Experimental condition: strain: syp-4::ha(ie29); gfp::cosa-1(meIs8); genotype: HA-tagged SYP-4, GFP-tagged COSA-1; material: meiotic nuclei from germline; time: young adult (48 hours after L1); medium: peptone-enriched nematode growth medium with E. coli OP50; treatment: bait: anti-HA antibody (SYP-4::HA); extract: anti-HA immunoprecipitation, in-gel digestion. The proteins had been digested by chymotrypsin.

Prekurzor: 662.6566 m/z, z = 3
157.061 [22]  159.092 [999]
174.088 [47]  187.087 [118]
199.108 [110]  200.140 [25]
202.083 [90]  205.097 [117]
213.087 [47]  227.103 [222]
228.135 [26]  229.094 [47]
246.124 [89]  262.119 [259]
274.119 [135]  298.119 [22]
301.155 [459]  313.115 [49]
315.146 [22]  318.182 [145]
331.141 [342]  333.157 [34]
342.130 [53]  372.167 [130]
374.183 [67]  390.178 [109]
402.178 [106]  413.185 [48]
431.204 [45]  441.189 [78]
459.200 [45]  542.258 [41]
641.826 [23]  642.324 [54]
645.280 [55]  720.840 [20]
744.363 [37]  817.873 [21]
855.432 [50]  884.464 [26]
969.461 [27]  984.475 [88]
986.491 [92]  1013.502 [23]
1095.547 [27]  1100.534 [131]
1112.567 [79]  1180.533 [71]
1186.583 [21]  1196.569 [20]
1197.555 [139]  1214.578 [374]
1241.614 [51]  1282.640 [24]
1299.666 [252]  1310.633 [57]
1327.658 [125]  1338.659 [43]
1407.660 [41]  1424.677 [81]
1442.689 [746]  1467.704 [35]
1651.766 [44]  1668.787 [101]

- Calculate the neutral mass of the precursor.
  Mass (neutral) 1984.948 Da, computed as (m/z − 1.00728) × 3.

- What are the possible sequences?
  NSEKERLENNIDPEWL
Match probability: 0.99
Next best: none

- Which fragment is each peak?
    318.182 y2
  202.083 b2
  744.363 b6
  986.491 b8
  1100.534 b9
  1214.578 b10
  1327.658 b11
  1442.689 b12
  1668.787 b14
  313.115 b3-H2O
  969.461 b8-NH3
  542.258 b9-NH3++
  1196.569 b10-H2O
  1197.555 b10-NH3
  1310.633 b11-NH3
  1424.677 b12-H2O
  1651.766 b14-NH3
  174.088 a2
  1186.583 a10
  1299.666 a11
  199.108 int PE-CO
  200.140 int NI-CO
  213.087 int DP
  227.103 int PE
  228.135 int NI
  229.094 int NN
  342.130 int DPE
  413.185 int PEW
  159.092 immonium W